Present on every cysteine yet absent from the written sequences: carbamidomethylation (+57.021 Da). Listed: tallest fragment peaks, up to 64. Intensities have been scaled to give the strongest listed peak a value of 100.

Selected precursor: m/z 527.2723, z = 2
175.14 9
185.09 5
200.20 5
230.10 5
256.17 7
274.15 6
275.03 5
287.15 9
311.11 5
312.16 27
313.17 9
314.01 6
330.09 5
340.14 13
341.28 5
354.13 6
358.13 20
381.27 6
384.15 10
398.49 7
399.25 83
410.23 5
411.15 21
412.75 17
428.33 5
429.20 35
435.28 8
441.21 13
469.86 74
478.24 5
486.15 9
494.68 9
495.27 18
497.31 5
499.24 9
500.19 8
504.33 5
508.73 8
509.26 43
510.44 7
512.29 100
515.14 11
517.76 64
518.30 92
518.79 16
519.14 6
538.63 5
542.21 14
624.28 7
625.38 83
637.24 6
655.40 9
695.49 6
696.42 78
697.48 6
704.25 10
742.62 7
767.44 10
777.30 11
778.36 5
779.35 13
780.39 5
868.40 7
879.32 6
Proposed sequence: DGGGAALLSHR (confidence 0.99)
Modified residues: none | Formula: C43H72N16O15 | Monoisotopic mass: 1052.5363 Da | Cleavages seen: 10 of 10 | Source protein: Peptidase M3A/M3B catalytic domain-containing protein (AB1Y20_023478, A0AB34JGU1) | Taxon: Prymnesium parvum | Stretches of unproven order: none
Interpreted peaks:
- 175.14: y1
- 230.10: b3
- 287.15: b4
- 312.16: y2
- 330.09: a5
- 340.14: b5-H2O
- 358.13: b5
- 381.27: y3-H2O
- 384.15: y7^2+
- 399.25: y3
- 411.15: b6-H2O
- 412.75: y8^2+
- 429.20: b6
- 441.21: y9^2+
- 469.86: y10^2+
- 495.27: y4-NH3
- 512.29: y4
- 518.30: p-H2O^2+
- 542.21: b7
- 625.38: y5
- 637.24: b8-H2O
- 655.40: b8
- 696.42: y6
- 697.48: y6 iso1
- 767.44: y7
- 879.32: b10

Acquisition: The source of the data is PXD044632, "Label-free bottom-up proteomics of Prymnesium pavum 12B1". Sample organism: Prymnesium parvum. Sample details: strain: 12B1; material: lyophilized cell pellet; extract: tryptic peptides (urea/SDS lysate). Proteolysis was carried out with trypsin. Peptides were fragmented with CID and the spectra were recorded on Orbitrap Fusion. Fragment masses are of low resolution, good to about 0.5 m/z.